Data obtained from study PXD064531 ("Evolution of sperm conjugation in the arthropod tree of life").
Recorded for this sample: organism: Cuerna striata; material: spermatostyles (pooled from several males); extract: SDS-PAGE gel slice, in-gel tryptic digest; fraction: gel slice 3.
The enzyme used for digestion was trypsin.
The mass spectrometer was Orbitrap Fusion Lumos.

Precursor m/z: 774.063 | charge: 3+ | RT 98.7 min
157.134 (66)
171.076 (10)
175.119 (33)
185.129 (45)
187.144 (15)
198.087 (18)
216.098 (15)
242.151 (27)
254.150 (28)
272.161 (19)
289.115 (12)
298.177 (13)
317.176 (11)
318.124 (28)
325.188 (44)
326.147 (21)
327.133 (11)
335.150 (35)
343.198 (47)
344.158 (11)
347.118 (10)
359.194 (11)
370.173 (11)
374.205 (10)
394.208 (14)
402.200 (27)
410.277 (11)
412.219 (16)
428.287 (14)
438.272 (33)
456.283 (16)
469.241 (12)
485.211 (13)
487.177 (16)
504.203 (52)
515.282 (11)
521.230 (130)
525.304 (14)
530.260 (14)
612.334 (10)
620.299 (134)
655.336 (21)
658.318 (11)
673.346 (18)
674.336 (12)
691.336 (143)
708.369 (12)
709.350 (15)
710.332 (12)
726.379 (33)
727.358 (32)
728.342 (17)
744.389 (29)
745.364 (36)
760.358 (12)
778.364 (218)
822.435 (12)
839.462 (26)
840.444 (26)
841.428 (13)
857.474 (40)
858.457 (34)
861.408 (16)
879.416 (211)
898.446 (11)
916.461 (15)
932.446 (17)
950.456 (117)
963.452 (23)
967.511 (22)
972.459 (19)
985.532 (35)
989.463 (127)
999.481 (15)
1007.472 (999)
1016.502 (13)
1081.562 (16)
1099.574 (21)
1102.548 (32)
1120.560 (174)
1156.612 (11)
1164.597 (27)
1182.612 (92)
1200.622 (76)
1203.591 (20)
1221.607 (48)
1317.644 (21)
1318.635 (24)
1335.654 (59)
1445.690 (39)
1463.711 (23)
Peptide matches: {"ALGTLSSNIQNTIGATSAVWC(+57.02)R": "99%"}
Modifications: carbamidomethylation on C21
Calculated mass: 2319.1641 Da
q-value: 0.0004
Protein: Cytosol aminopeptidase (g.23098, A0A1B6G7K8)
Location: 375-396
Measured neutral mass: 2319.167 Da
Order not shown by the fragments: A1-L2, S6-N8
Fragment annotation: 157.13 a2; 175.12 y1; 185.13 b2; 198.09 internal NT-18; 216.10 internal NT; 242.15 b3; 254.15 internal LGT-18; 272.16 internal LGT; 289.12 internal SSN; 318.12 y2-17; 325.19 b4-18; 326.15 internal QNT-18; 335.15 y2; 343.20 b4; 344.16 internal QNT; 347.12 internal WC(+57.02); 359.19 internal GTLS; 402.20 internal LSSN; 428.29 a5; 438.27 b5-18; 456.28 b5; 504.20 y3-17; 521.23 y3; 525.30 b6-18; 612.33 b7-18; 620.30 y4; 691.34 y5; 726.38 b8-18; 727.36 b8-17; 744.39 b8; 760.36 y6-18; 778.36 y6; 839.46 b9-18; 840.44 b9-17; 857.47 b9; 861.41 y7-18; 879.42 y7; 932.45 y8-18; 950.46 y8; 985.53 b10; 989.46 y9-18; 1007.47 y9; 1081.56 b11-18; 1099.57 b11; 1102.55 y10-18; 1120.56 y10; 1182.61 b12-18; 1200.62 b12; 1203.59 y11-18; 1221.61 y11; 1317.64 y12-18; 1318.64 y12-17; 1335.65 y12; 1445.69 y13-18; 1463.71 y13